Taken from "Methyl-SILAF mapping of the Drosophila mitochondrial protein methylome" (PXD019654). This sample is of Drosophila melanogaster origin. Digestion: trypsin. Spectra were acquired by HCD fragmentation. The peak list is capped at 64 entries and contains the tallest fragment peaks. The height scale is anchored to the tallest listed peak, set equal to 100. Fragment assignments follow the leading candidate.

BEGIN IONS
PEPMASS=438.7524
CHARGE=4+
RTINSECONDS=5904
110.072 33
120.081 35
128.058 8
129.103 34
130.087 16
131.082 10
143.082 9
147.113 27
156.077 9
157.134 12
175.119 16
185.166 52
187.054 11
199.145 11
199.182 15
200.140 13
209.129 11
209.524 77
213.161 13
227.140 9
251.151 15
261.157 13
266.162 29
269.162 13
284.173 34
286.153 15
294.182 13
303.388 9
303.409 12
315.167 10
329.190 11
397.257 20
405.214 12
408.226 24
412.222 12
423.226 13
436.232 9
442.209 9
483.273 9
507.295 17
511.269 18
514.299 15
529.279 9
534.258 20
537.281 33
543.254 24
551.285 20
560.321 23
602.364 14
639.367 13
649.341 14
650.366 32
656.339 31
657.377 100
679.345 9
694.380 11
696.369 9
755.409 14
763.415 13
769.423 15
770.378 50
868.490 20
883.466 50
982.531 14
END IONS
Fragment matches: 147.11 y1, 284.17 y2, 397.26 y3, 560.32 y4, 657.38 y5, 329.19 y5^2, 213.16 b2, 755.41 b7, 868.49 b8, 982.53 b9, 129.10 y1-H2O, 130.09 y1-NH3, 266.16 y2-H2O, 650.37 b6-H2O, 185.17 a2, 315.17 internal SLN, 511.27 internal PYLH, 110.07 H immonium
Interpretation: VLSRPDSLNLPYLHK - secure, 99%
Modified residues: none | Calculated mass: 1750.9730 Da | Matched intensity: 39% | Bond coverage: 9 of 14 | From protein: Prohibitin (Phb2, A8DYI6) | Residues: 109-123 | Organism: Drosophila melanogaster | Measured neutral mass: 1750.980 Da | Stretches of unproven order: V1-L2, S3-S7